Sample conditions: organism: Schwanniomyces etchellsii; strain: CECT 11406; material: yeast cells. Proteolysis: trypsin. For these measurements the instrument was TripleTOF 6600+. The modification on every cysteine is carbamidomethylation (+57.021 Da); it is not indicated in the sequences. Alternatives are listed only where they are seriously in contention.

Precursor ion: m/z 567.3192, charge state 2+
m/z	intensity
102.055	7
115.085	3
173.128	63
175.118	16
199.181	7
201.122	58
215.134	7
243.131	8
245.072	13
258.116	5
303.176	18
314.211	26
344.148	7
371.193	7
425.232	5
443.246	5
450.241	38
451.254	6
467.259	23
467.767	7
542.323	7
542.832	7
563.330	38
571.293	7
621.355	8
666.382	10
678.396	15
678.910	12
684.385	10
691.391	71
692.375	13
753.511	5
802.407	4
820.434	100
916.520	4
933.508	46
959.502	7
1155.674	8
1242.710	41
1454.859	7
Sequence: SLIEQIFQR
ID confidence: 0.99
Modified residues: none | Formula: C51H84N14O15 | Precursor mass error: -0.2 ppm | Share of listed intensity explained: 75% | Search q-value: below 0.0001
Peak annotations:
m/z 820.43: y6
m/z 691.39: y5
m/z 173.13: a2
m/z 201.12: b2
m/z 933.51: y7
m/z 563.33: y4
m/z 450.24: y3
m/z 314.21: b3
m/z 467.26: y7^2
m/z 303.18: y2
m/z 175.12: y1
m/z 684.39: b6
m/z 666.38: b6-18
m/z 243.13: IE internal
m/z 102.06: E immonium
m/z 371.19: IEQ internal
m/z 959.50: b8
m/z 425.23: b4-18
m/z 443.25: b4
m/z 802.41: y6-18